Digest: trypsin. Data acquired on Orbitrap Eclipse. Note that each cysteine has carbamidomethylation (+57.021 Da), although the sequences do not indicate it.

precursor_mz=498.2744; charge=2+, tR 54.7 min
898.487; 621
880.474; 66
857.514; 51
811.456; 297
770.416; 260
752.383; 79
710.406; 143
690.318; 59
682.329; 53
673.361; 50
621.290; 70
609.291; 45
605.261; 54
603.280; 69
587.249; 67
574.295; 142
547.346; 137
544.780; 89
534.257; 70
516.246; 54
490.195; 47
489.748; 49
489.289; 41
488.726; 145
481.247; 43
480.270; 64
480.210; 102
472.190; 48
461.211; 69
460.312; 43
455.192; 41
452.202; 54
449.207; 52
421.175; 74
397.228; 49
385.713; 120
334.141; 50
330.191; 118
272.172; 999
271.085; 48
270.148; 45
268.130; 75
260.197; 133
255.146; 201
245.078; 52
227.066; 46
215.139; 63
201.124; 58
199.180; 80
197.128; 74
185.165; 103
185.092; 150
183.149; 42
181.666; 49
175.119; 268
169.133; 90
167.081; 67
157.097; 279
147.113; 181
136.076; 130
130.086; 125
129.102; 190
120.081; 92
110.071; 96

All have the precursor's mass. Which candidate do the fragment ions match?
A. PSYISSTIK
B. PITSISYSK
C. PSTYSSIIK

Candidate C: PSTYSSIIK.

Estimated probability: 0.99
Ions assigned: 129.102 [y(1)-H2O], 130.086 [y(1)-NH3], 136.076 [immonium Y], 147.113 [y(1)], 157.097 [a(2)], 167.081 [b(2)-H2O], 185.092 [b(2)], 260.197 [y(2)], 268.130 [b(3)-H2O], 397.228 [y(7)-H2O++], 449.207 [b(4)], 460.312 [y(4)], 547.346 [y(5)], 605.261 [b(6)-H2O], 710.406 [y(6)], 811.456 [y(7)], 880.474 [y(8)-H2O], 898.487 [y(8)]